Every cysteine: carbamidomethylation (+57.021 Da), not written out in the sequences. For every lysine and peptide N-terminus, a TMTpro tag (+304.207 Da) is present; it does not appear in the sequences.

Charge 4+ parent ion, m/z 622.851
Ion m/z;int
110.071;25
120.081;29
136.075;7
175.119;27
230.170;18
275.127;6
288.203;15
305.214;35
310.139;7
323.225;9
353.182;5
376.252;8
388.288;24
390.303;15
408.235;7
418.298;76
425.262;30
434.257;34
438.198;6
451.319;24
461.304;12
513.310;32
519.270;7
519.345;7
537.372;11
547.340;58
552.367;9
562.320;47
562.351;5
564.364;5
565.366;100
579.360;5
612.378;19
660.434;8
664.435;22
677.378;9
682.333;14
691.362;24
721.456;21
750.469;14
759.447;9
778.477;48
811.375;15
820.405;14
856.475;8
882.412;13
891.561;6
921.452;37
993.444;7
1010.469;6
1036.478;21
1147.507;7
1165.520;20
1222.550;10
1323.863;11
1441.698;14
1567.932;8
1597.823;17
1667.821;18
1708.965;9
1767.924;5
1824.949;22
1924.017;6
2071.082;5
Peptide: IFVGGIKEDTEEHHLR
Assignment confidence: 50%
Runners-up: LFVGGIKEDTEEHHLR (confidence 50%)
I/L variants: identical fragment masses.
Observed mass: 2487.375 Da
Fragment matches (top candidate): 175.119 [y1], 288.203 [y2], 425.262 [y3], 562.320 [y4], 691.362 [y5], 820.405 [y6], 921.452 [y7], 1036.478 [y8], 1165.520 [y9], 1597.823 [y10], 1767.924 [y12], 1824.949 [y13], 1924.017 [y14], 2071.082 [y15], 418.298 [b1], 565.366 [b2], 664.435 [b3], 721.456 [b4], 778.477 [b5], 891.561 [b6], 1323.863 [b7], 1567.932 [b9], 408.235 [y3-NH3], 1147.507 [y9-H2O], 390.303 [a1], 537.372 [a2], 275.127 [internal HH], 562.351 [internal KE], 660.434 [internal GGIK], 677.378 [internal KED], 110.071 [immonium H], 120.081 [immonium F], 305.214 [whole tag]

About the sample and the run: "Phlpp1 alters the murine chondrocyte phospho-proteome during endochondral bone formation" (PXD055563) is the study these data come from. The sample is from Mus musculus. Conditions of this sample: material: chondrocytes; extract: total protein (unenriched); fraction: 01. The sample was digested using trypsin. MS instrument: Orbitrap Fusion Lumos.